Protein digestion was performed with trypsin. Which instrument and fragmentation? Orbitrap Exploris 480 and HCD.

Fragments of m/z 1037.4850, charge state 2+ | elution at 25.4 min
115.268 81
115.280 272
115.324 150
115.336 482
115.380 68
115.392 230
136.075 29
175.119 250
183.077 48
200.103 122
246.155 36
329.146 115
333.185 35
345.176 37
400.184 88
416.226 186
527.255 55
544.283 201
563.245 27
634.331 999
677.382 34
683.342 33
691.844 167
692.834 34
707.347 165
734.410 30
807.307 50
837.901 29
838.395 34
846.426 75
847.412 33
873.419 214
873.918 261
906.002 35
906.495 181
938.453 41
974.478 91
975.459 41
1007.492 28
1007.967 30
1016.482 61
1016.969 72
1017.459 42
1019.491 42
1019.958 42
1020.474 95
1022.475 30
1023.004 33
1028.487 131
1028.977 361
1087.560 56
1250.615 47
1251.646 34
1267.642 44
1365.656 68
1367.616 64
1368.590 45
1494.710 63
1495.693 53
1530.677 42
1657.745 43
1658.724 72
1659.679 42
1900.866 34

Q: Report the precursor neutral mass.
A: 2072.955 Da. Working: subtract the proton mass 1.00728 from the m/z, then multiply by 2.

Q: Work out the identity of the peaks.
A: y1 = 175.119, y2 = 246.155, y3 = 333.185, y5 = 544.283, y6 = 707.347, y10 = 1267.642, y10(2+) = 634.331, y11(2+) = 691.844, y13(2+) = 837.901, y14(2+) = 873.419, b2 = 200.103, b3 = 329.146, b4 = 400.184, b5 = 563.245, b7 = 807.307, b11 = 1367.616, b12 = 1530.677, y5-17 = 527.255, y7-17 = 846.426, y8-17 = 974.478, y9-17 = 1087.560, y10-17 = 1250.615, y11-17 = 1365.656, y12-17 = 1494.710, y13-17 = 1657.745, b2-17 = 183.077, precursor-18(2+) = 1028.487, precursor-17(2+) = 1028.977, Y immonium = 136.075, y13(2+)+i = 838.395, y14(2+)+i = 873.918

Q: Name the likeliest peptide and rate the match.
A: AQEAYEDYLQRYPNSAR
Probability correct: 99%
Also possible: nothing close

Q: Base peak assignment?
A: The identity of the m/z 634.331 peak is y10(2+): the last 10 residues (YLQRYPNSAR), charge 2+.

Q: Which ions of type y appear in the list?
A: y1, y2, y3, y5, y6, y10, y11, y13 and y14.

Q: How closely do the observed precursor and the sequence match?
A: Calculation gives m/z 1037.4849, hence an error of +0.1 ppm.

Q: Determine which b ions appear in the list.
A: b2, b3, b4, b5, b7, b11 and b12.